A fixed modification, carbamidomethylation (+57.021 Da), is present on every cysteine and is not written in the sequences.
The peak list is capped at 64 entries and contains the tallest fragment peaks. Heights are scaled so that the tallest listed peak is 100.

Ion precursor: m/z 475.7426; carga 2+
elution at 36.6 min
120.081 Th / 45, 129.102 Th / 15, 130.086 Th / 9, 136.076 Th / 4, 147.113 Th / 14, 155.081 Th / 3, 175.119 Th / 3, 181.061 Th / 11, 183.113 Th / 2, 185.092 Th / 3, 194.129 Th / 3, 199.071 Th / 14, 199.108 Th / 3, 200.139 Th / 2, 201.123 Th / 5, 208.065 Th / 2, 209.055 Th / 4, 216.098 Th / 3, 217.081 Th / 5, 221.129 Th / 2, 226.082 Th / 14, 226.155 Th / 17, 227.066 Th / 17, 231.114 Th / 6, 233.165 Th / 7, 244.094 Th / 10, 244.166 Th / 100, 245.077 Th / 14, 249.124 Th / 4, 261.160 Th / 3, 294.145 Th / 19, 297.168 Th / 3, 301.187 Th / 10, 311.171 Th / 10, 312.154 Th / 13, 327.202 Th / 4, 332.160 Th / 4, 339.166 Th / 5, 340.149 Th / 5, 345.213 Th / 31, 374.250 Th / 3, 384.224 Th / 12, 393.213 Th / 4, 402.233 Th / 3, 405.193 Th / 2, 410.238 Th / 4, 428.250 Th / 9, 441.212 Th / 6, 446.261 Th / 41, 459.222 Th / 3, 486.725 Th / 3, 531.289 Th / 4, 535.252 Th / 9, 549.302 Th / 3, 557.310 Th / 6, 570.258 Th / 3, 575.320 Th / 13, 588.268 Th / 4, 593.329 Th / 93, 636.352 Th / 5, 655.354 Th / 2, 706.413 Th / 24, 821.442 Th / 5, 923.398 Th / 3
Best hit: EN(deam)IFTTPK
Match probability: 90%
Competing matches: none
PTMs: deamidation on N2
Formula: C43H67N9O15
Calculated mass: 949.4757 Da
Precursor error: -5.3 ppm
Explained intensity: 69%
Bond coverage: 7 of 7
From protein: Alpha-N-acetylneuraminate alpha-2,8-sialyltransferase ST8SIA3 (ST8SIA3, O43173)
Location: 36-43
Neutral mass: 949.471 Da
Order taken from the database: none
Peak annotations:
* 147.113 = y1
* 244.166 = y2
* 345.213 = y3
* 446.261 = y4
* 593.329 = y5
* 297.168 = y5++
* 706.413 = y6
* 821.442 = y7
* 245.077 = b2
* 129.102 = y1-H2O
* 130.086 = y1-NH3
* 226.155 = y2-H2O
* 327.202 = y3-H2O
* 428.250 = y4-H2O
* 575.320 = y5-H2O
* 227.066 = b2-H2O
* 340.149 = b3-H2O
* 588.268 = b5-H2O
* 217.081 = a2
* 199.108 = int TP
* 221.129 = int FT-CO
* 231.114 = int FT-H2O
* 233.165 = int IF-CO
* 249.124 = int FT
* 261.160 = int IF
* 120.081 = F immonium

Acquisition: Species: Homo sapiens. enzyme=trypsin. The technique used to fragment the peptides was HCD.